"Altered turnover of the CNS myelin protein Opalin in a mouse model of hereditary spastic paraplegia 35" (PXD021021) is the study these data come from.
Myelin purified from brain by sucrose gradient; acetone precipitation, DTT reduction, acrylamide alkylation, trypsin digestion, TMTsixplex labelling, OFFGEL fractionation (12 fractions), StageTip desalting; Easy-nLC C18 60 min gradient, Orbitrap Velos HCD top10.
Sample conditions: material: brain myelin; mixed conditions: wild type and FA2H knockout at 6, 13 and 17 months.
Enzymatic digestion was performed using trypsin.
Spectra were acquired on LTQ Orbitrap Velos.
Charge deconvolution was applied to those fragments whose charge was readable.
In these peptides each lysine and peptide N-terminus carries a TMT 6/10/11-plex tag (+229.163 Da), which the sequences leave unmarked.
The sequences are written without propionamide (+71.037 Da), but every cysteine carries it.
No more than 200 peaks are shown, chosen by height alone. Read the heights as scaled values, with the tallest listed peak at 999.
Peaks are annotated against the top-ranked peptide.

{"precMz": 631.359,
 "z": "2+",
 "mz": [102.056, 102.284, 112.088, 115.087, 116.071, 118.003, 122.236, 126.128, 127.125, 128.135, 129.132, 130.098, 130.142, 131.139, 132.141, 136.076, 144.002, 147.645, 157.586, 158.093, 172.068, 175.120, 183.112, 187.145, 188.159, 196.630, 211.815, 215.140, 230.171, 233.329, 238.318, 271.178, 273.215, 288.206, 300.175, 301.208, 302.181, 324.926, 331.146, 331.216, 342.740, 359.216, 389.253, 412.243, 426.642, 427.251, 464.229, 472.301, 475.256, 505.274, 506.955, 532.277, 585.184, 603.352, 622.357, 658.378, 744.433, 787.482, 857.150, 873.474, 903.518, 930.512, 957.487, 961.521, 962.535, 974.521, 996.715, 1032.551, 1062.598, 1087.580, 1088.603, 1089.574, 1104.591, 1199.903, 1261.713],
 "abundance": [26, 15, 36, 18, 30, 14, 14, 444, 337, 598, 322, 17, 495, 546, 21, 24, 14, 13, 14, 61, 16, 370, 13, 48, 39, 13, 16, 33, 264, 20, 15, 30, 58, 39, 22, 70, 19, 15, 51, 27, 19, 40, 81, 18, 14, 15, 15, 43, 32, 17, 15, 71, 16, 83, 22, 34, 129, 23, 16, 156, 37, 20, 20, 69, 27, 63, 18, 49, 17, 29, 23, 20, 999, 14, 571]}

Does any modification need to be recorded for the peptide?
Modifications to report: none.

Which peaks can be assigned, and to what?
[(128.135, "tag reporter"), (1261.713, "prec"), (131.139, "tag reporter"), (130.142, "tag reporter"), (126.128, "tag reporter"), (175.120, "y1"), (127.125, "tag reporter"), (129.132, "tag reporter"), (230.171, "intact tag"), (873.474, "b6"), (744.433, "b5"), (389.253, "y3"), (532.277, "b3"), (301.208, "b1"), (961.521, "y8"), (974.521, "b7"), (158.093, "y1-NH3"), (273.215, "a1"), (331.146, "int. CGV"), (288.206, "y2"), (112.088, "Imm-R-NH3"), (475.256, "b2"), (271.178, "y2-NH3"), (102.056, "Imm-E"), (622.357, "prec-H2O++"), (132.141, "tag reporter isotope")]

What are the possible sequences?
ACGVLETIR (99%)

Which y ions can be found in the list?
y1, y2, y3 and y8.

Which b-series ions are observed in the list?
b1, b2, b3, b5, b6 and b7.

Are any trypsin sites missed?
No missed cleavages.